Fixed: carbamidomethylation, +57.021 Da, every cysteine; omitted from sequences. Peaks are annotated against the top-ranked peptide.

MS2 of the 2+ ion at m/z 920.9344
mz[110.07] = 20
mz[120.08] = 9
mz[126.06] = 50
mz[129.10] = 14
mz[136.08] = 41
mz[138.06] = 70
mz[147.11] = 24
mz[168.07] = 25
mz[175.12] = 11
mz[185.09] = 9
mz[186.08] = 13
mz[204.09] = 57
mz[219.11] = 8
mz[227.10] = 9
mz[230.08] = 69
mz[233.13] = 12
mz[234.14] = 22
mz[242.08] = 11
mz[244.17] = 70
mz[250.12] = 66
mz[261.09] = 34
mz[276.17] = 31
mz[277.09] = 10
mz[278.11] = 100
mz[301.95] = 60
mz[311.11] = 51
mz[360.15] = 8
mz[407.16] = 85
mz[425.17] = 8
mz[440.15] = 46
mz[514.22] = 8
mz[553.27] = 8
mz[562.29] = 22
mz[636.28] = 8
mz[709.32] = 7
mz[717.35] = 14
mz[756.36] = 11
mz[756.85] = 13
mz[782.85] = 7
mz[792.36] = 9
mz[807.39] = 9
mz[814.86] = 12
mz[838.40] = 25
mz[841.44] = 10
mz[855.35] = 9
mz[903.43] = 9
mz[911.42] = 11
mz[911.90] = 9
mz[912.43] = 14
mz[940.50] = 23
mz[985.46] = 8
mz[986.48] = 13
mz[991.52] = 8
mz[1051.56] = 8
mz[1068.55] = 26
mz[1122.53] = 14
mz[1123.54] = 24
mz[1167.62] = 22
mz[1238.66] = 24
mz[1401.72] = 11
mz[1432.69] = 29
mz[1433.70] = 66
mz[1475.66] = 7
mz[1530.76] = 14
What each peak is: [(147.11, "y1"), (234.14, "y2"), (841.44, "y7"), (940.50, "y8"), (1068.55, "y9"), (1167.62, "y10"), (1238.66, "y11"), (1401.72, "y12"), (1530.76, "y13"), (311.11, "b2"), (440.15, "b3"), (129.10, "y1-H2O"), (709.32, "b6-CH4SO"), (912.43, "prec-NH3(2+)"), (136.08, "Imm-Y")]
What it could be:
1. YM(+15.99)EYAVQVETYTLSK	99%
Modified residues: oxidation on M2 | Chemical formula: C83H125N17O28S | Share of listed intensity explained: 22% | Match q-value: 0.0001 | Measured neutral mass: 1839.854 Da | Order not shown by the fragments: Y1-M2, E9-L13

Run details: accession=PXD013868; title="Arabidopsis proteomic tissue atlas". The sample material stems from Arabidopsis thaliana. The protease used was trypsin. Measured on Q Exactive HF (HCD).